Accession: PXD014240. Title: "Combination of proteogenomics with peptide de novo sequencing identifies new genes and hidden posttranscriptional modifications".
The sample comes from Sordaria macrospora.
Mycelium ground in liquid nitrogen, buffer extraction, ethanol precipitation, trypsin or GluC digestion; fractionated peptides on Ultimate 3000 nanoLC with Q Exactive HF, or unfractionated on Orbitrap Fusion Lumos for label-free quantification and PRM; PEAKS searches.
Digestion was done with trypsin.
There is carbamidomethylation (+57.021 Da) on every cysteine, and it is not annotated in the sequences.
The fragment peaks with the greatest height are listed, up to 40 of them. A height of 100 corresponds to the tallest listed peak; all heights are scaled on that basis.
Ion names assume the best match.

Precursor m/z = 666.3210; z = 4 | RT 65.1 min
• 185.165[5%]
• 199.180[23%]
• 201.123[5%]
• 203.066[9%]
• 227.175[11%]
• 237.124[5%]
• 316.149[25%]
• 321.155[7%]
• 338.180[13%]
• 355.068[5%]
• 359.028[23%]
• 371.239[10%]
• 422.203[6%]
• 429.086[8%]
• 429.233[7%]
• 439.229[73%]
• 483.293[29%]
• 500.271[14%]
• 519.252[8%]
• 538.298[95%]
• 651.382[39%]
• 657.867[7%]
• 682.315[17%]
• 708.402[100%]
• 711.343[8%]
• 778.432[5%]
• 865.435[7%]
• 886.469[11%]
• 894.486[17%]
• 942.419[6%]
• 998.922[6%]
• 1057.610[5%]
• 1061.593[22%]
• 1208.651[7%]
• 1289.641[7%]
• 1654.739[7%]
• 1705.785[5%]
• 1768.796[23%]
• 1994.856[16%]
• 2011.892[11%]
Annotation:
ion	m/z
y6	708.40
y4	538.30
y3	439.23
y5	651.38
b3	316.15
b16	1768.80
IL-CO internal	199.18
y7	894.49
b18-NH3	1994.86
b5	500.27
y2	338.18
IL internal	227.18
b18	2011.89
b2	203.07
b15	1654.74
b8	865.44
y2-NH3	321.16
b4	429.23
y3-NH3	422.20
VT internal	201.12
ID: SDILAVHEFTHGAM[Oxidation]ENWGLVTYR
Posterior probability: 0.99
Modified residues: oxidation on M14; Mass error: -3.6 ppm; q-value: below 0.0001; Source protein: Leukotriene A-4 hydrolase homolog (SMACR_09169, A0A8S9A0X3); Organism: Sordaria macrospora; Residues whose order the peaks leave open: S1-D2, V6-E8, F9-E15, Y22-R23